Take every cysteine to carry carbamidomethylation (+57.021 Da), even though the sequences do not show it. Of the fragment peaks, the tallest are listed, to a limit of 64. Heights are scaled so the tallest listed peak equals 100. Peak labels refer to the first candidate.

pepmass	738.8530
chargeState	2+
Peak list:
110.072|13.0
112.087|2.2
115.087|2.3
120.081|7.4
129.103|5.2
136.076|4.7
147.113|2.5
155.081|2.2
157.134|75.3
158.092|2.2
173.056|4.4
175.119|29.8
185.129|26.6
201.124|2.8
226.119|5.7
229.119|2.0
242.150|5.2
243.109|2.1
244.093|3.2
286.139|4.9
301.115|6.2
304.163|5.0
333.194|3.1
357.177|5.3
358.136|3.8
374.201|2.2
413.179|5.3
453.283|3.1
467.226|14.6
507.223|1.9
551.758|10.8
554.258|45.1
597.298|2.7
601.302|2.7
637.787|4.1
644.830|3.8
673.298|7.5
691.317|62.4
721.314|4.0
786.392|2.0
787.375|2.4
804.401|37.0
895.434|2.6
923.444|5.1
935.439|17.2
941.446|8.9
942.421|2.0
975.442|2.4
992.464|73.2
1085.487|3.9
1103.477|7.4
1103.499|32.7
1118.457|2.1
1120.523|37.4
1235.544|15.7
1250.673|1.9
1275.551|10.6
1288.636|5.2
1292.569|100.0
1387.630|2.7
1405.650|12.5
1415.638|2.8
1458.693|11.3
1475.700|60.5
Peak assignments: y1 +R (175.119); y2 +E (304.163); y3 +Y (467.226); y4 +S (554.258); y5 +H (691.317); y6 +L (804.401); y7 +M (935.439); y8 +G (992.464); y9 +Q (1120.523); y10 +D (1235.544); y11 +G (1292.569); y12 +I (1405.650); b2 +AI (185.129); b3 +G (242.150); b4 +D (357.177); b7 +QGM (673.298); b9 +LH (923.444); y1-NH3 (158.092); y6-NH3 (787.375); y8-NH3 (975.442); y9-NH3 (1103.499); y9-H2O++ (551.758); y11-NH3 (1275.551); y11-H2O++ (637.787); a2 (157.134); internal GD (173.056); internal DQ (244.093); internal IGD (286.139); internal GDQ (301.115); internal GDQG (358.136); imm. H (110.072); imm. R-NH3 (112.087); imm. Y (136.076)
Sequences that fit:
- AIGDQGMLHSYER	probable
Mods: none
Explained intensity: 80%
Cleavages seen: 12 of 12
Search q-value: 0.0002
Protein: tRNA (adenine(58)-N(1))-methyltransferase TrmI (trmI, A0ABY3ZB07)
Position in protein: 127-139
Residues whose order the peaks leave open: none

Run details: Species of origin: Streptomyces rimosus subsp. rimosus. The sample: material: cells. Proteolysis was carried out with trypsin. Instrument for these spectra: Q Exactive HF. Processing: isotope clusters collapsed and converted to charge 1; other peaks left as measured.